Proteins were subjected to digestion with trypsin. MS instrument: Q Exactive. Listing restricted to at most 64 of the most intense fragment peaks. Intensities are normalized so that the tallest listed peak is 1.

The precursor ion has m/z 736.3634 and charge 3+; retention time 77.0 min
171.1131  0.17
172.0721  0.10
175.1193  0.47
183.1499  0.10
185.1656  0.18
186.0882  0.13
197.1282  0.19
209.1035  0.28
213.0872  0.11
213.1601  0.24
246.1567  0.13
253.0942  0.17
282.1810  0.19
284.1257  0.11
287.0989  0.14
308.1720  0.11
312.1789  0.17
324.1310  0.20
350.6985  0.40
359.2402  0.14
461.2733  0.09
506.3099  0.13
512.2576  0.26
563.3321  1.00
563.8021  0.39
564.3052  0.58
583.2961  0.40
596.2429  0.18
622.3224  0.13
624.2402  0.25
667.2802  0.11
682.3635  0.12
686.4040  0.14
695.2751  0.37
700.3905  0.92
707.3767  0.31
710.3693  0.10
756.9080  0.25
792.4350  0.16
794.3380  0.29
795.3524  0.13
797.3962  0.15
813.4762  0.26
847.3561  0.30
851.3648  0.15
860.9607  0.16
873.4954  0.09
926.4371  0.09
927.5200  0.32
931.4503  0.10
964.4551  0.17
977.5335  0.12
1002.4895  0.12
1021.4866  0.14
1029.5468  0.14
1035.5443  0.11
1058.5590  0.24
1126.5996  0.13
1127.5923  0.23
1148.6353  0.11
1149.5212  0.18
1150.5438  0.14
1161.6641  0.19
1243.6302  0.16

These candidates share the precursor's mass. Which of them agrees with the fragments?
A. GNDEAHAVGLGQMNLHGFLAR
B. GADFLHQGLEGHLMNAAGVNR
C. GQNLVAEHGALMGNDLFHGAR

A
How many b and y ions does each candidate match? 24 for A, 1 for B and 5 for C.

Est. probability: 0.99
Interpreted peaks: 175.1193 y1+ +R, 246.1567 y2+ +A, 359.2402 y3+ +L, 506.3099 y4+ +F, 563.3321 y5+ +G, 700.3905 y6+ +H, 350.6985 y6++, 813.4762 y7+ +L, 927.5200 y8+ +N, 1058.5590 y9+ +M, 1243.6302 y11+ +GQ, 622.3224 y11++, 707.3767 y13++ +GL, 756.9080 y14++ +V, 792.4350 y15++ +A, 860.9607 y16++ +H, 172.0721 b2+ +GN, 287.0989 b3+ +D, 624.2402 b6+ +EAH, 695.2751 b7+ +A, 794.3380 b8+ +V, 851.3648 b9+ +G, 964.4551 b10+ +L, 1149.5212 b12+ +GQ, 596.2429 a6+, 667.2802 a7+, 171.1131 int. AV, 186.0882 int. GQ, 209.1035 int. AH, 308.1720 int. HAV
Probably mixed in: GREEPYDLGDGYGHLAVSVEDVAAEHR (4+), giving 312.1789 y2+, 512.2576 y4+, 583.2961 y5+, 682.3635 y6+, 797.3962 y7+, 847.3561 b7+, 926.4371 y8+